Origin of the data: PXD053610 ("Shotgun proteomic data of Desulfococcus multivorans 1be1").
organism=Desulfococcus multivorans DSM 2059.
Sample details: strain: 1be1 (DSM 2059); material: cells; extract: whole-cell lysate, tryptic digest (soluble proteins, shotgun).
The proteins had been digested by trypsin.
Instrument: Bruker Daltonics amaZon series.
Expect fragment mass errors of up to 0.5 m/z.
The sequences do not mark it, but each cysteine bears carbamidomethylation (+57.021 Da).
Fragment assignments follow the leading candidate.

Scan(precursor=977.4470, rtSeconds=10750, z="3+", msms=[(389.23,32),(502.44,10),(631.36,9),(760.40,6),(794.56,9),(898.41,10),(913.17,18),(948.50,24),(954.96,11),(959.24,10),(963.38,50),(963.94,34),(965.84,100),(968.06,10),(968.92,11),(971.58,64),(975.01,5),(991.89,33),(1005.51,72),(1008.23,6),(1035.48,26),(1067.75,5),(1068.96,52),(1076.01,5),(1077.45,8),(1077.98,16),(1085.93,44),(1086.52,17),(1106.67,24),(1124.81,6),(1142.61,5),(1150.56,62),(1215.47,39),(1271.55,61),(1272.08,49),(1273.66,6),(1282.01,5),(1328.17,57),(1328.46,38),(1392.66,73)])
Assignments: y3 (389.23), y4 (502.44), y5 (631.36), y6 (760.40), b6 (794.56), b16++ (913.17), y8 (948.50), b17++ (963.94), precursor-H2O+++ (971.58), b18++ (991.89), y9 (1005.51), b19++ (1035.48), y20++ (1068.96), b20-NH3++ or b20-H2O++ (1077.45), b20++ (1085.93), y10 (1106.67), b21++ (1150.56), b22++ (1215.47), b23++ (1271.55), y23++ (1273.66), b24++ (1328.17), b25++ (1392.66)
Interpretation: RLDYFVPDMGEGAEMLTGSTEEIIEK
Conf.: fairly confident, 90%
PTMs: none | Theoretical neutral mass: 2929.3725 Da | Bonds covered: 12 of 25 | Species: Desulfococcus multivorans | Observed mass: 2929.319 Da | Order not fixed by the main ion series: R1-D3, Y4-V6, P7-L16